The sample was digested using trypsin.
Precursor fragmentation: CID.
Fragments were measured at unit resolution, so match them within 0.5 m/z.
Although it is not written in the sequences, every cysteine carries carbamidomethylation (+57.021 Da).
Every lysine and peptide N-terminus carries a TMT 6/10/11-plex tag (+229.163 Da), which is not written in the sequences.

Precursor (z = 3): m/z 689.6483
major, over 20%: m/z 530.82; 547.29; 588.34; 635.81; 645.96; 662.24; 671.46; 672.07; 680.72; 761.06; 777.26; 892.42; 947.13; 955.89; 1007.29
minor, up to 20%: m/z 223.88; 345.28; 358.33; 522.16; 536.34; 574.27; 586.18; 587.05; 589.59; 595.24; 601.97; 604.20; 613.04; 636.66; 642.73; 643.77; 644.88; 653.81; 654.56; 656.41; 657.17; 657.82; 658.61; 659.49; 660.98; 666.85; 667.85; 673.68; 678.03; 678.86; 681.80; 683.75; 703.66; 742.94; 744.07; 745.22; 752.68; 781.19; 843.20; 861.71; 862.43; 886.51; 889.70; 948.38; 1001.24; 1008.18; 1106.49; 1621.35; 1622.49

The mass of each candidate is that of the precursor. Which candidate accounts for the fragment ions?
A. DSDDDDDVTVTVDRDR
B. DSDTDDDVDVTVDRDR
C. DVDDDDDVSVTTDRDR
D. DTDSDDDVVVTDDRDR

Final answer: A, DSDDDDDVTVTVDRDR.

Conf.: very high
Matched peaks:
y3++ 223.88
b1 345.28
y9++ 530.82
b3 547.29
y10++ 588.34
b9-H2O++ 595.24
b9++ 604.20
b10-H2O++ 644.88
y11++ 645.96
b10++ 653.81
b4 662.24
parent-H2O+++ 683.75
y12++ 703.66
y13++ 761.06
b5 777.26
y15++ 861.71
b14++ 889.70
b6 892.42
b15++ 947.13
b7 1007.29
b7 M+1 1008.18
b8 1106.49